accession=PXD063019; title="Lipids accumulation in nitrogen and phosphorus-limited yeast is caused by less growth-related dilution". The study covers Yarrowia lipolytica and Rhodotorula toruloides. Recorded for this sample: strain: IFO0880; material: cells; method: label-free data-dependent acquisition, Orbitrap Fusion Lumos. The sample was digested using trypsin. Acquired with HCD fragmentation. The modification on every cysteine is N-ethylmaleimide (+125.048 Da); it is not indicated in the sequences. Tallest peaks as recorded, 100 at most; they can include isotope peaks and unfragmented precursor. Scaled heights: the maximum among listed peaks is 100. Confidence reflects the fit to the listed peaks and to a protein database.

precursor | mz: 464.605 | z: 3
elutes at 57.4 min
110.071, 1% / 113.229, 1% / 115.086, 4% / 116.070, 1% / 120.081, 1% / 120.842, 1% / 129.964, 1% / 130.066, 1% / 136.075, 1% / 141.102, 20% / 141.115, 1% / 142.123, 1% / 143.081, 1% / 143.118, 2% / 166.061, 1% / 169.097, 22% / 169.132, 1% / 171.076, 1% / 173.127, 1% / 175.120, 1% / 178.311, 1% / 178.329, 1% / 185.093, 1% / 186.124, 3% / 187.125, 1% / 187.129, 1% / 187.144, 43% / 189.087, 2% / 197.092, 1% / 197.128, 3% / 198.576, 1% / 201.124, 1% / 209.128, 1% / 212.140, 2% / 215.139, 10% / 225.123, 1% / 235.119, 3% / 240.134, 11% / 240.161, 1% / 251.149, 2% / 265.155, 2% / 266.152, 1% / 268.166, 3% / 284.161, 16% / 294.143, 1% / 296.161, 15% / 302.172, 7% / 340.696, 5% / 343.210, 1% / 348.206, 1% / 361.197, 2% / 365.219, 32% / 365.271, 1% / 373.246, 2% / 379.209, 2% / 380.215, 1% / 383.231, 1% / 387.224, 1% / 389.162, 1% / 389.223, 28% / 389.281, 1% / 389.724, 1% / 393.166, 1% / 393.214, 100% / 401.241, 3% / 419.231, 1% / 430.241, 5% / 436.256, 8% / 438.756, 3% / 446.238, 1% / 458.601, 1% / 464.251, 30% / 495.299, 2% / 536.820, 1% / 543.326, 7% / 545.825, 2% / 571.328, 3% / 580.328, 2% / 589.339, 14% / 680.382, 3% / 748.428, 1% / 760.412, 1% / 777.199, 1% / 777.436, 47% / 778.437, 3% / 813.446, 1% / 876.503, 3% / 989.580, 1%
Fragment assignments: 110.071 imm H, 141.102 internal PA-28, 169.097 internal PA, 171.076 internal ST-18, 173.127 internal LS-28, 175.120 y1, 185.093 internal SP, 187.144 a2, 189.087 internal ST, 197.128 b2-18, 201.124 internal LS, 215.139 b2, 235.119 internal PH, 251.149 internal HL, 284.161 b3-18, 302.172 b3, 340.696 y6^2, 343.210 y3, 348.206 internal PHL, 389.223 y7^2, 389.724 y7^2 13C, 401.241 internal STLV, 430.241 y4, 438.756 y8^2, 458.601 precursor-18^3, 495.299 y9^2, 536.820 y10-18^2, 543.326 y5, 545.825 y10^2, 580.328 y11-18^2, 589.339 y11^2, 680.382 y6, 760.412 y7-17, 777.436 y7, 778.437 y7 13C, 876.503 y8
Candidates, best first:
- TLSTLVPHLSPAR (confident)
Modified residues: none | Calculated monoisotopic mass: 1390.7932 Da | Intensity explained: 51% | Bond coverage: 10 of 12 | Neutral mass: 1390.793 Da